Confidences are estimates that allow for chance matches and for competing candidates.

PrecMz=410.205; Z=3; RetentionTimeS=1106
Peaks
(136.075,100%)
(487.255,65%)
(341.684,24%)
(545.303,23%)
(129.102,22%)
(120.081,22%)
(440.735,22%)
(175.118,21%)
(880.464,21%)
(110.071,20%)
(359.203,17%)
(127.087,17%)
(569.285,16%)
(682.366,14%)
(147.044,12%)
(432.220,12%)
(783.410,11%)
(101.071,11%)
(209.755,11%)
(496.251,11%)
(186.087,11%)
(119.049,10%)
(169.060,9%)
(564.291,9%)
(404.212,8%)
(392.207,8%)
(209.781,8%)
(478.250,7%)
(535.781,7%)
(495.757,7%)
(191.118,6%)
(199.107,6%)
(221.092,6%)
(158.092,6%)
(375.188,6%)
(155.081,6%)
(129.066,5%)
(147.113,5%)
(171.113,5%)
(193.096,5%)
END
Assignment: YGQPTHLQER
Est. probability: 99%
Competing matches: -
Modifications: none | Calculated mass: 1227.5996 Da | Backbone bonds with an ion: 7 of 9 | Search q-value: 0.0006 | Order taken from the database: Y1-G2, Q8-E9
Interpreted peaks: 136.075: Imm-Y, 341.684: y5++, 545.303: y4+, 440.735: y7++, 175.118: y1+, 880.464: y7+, 110.071: Imm-H, 682.366: y5+, 432.220: y3+, 783.410: y6+, 101.071: Imm-Q, 496.251: y8-NH3++, 186.087: internal-GQ, 392.207: y6++, 495.757: y8-H2O++, 199.107: internal-PT, 221.092: b2+, 158.092: y1-NH3+, 171.113: internal-PT-CO, 193.096: a2+

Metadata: For digestion, trypsin was used. Instrument for these spectra: Q Exactive HF.